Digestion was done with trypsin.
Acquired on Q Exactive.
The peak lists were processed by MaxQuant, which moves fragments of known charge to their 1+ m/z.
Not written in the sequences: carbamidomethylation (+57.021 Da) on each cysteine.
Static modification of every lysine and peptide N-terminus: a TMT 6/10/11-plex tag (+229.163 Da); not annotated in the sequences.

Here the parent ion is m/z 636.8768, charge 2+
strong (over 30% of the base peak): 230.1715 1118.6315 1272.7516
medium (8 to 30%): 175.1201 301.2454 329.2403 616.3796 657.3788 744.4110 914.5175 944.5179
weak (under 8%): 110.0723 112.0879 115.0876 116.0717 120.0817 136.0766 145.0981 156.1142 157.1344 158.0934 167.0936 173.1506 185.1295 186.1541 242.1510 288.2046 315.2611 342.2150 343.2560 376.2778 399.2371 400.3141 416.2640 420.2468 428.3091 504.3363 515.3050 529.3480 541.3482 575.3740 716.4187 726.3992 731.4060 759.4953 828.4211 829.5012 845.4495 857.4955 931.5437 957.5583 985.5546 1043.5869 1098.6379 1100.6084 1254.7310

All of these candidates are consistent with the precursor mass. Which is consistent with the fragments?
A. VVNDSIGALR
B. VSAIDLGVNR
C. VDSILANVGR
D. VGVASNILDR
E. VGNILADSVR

VVNDSIGALR (A).

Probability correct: 99%
Ions assigned: 112.09: imm(R-NH3) | 158.09: y1-NH3 | 175.12: y1 | 230.17: whole tag | 242.15: int IGA | 288.20: y2 | 301.25: a1 | 329.24: b1 | 342.22: y3-NH3 | 399.24: y4-NH3 | 400.31: a2 | 416.26: y4 | 428.31: b2 | 529.35: y5 | 616.38: y6 | 657.38: b4 | 716.42: a5 | 726.40: b5-H2O | 731.41: y7 | 744.41: b5 | 828.42: y8-NH3 | 829.50: a6 | 845.45: y8 | 857.50: b6 | 914.52: b7 | 944.52: y9 | 957.56: a8 | 985.55: b8 | 1098.64: b9 | 1272.75: p